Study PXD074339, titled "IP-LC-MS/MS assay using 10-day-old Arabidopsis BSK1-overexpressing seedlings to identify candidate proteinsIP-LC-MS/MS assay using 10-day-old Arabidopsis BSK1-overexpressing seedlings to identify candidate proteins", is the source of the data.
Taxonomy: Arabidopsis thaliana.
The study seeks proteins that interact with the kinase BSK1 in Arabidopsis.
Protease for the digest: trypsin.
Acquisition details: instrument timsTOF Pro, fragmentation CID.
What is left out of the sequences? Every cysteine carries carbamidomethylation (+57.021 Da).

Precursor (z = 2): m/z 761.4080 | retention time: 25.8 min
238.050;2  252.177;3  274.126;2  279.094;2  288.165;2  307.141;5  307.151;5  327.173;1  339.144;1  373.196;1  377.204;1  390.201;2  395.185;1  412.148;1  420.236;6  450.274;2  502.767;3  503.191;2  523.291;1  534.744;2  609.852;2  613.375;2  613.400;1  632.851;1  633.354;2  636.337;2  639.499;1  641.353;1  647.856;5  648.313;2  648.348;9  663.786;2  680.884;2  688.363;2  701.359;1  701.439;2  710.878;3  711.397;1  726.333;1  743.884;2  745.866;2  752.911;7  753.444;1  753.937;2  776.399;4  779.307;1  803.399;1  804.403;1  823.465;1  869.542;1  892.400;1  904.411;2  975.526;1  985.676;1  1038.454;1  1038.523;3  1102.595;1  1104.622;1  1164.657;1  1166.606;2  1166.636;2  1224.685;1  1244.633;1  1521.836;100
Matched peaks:
307.14 y2 +CK
420.24 y3 +L
648.35 y5 +EV
1038.52 y8 +ENF
1166.61 y9 +K
647.86 y10^2+ +K
613.38 b5
1102.60 b9
688.36 b11^2+ +LC
752.91 p-17^2+
1521.84 p
ID: NLKKENFEVLCK, probability 0.90
Molecular formula: C67H112N18O20S
Error: -0.4 ppm
Share of listed intensity explained: 62%
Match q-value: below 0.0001
Source protein: Serotransferrin (TF, Q29443)
Location: 579-590
Protein's organism: Bos taurus
Observed mass: 1520.801 Da
Order not shown by the fragments: N1-L2, N6-F7, E8-V9